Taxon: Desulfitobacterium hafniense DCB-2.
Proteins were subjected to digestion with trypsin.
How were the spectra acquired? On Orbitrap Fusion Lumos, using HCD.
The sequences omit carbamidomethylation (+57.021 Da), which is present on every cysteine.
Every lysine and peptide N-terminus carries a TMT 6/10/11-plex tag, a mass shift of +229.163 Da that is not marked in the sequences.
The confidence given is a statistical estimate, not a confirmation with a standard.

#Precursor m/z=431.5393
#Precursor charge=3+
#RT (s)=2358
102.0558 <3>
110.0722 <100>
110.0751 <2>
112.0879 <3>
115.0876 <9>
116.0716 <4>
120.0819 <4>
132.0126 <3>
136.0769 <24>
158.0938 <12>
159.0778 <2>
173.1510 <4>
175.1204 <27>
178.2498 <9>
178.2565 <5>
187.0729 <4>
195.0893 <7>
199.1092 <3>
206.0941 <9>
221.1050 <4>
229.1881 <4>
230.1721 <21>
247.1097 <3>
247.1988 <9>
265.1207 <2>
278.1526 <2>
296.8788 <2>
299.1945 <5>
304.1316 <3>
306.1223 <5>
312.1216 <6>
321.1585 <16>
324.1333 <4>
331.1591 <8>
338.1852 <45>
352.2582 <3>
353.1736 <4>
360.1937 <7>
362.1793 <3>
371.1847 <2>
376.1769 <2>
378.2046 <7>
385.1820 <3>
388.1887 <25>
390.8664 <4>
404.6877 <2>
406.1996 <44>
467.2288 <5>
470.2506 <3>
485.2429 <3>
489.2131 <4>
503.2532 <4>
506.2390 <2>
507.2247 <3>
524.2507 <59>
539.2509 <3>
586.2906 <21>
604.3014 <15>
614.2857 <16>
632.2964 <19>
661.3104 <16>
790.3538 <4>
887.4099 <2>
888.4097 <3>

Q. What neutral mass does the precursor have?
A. Multiplying (m/z − 1.00728) by 3 gives a neutral mass of 1291.596 Da.

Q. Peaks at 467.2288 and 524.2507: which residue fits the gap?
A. The spacing comes out at 57.0219. That corresponds to glycine (G), residue mass 57.0215.

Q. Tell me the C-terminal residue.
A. Arginine (R).

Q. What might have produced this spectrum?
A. CP[+15.9949]EHGEYR (0.90)

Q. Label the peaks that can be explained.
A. imm(E) at 102.0558; imm(H) at 110.0722; imm(R-NH3) at 112.0879; imm(Y) at 136.0769; y1-NH3 at 158.0938; internal GE-CO at 159.0778; y1 at 175.1204; internal GE at 187.0729; internal HG at 195.0893; intact tag at 230.1721; internal EHG-H2O at 306.1223; y2-NH3 at 321.1585; internal EHG at 324.1333; y5++ at 331.1591; y2 at 338.1852; b4-H2O++ at 376.1769; b4++ at 385.1820; b5-H2O++ at 404.6877; y3 at 467.2288; b2-H2O at 485.2429; b2 at 503.2532; y4-H2O at 506.2390; y4-NH3 at 507.2247; y4 at 524.2507; a3 at 604.3014; b3-H2O at 614.2857; b3 at 632.2964; y5 at 661.3104; y6 at 790.3538

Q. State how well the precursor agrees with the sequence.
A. +11.0 ppm, based on a calculated m/z of 431.5346.

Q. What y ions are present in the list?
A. y1, y2, y3, y4, y5 and y6.